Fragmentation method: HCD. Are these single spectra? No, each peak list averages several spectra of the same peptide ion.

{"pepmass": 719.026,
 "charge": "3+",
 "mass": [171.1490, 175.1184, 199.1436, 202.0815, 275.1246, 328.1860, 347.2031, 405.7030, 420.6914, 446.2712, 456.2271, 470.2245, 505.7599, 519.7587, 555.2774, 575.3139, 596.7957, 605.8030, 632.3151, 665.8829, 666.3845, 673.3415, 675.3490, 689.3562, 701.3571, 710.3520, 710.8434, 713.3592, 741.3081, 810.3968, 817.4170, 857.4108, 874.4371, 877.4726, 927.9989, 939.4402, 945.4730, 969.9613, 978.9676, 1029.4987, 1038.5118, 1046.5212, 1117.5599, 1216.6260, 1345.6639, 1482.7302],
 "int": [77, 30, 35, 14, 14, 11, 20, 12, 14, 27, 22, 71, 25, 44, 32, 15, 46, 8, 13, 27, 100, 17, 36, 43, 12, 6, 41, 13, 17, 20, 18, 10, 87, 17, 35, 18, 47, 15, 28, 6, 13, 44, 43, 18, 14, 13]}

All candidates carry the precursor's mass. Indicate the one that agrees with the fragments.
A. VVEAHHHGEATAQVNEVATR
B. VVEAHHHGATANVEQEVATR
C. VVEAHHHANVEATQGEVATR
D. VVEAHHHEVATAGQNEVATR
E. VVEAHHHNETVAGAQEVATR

Candidate D. b and y ions matched: 13 for A, 12 for B, 13 for C, 25 for D and 12 for E.

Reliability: 99%
Interpreted peaks: a2 171.1490, y1 175.1184, b2 199.1436, int. HH 275.1246, b3 328.1860, y3 347.2031, b7(2+) 405.7030, y4 446.2712, b8(2+) 470.2245, b9(2+) 519.7587, b10(2+) 555.2774, y5 575.3139, b11-H2O(2+) 596.7957, b11(2+) 605.8030, b12-H2O(2+) 632.3151, b6 673.3415, y6 689.3562, b7 810.3968, y7 817.4170, y8-NH3 857.4108, y8 874.4371, b8 939.4402, y9 945.4730, y18-H2O(2+) 969.9613, y18(2+) 978.9676, y10-NH3 1029.4987, b9 1038.5118, y10 1046.5212, y11 1117.5599, y12 1216.6260, y13 1345.6639, y14 1482.7302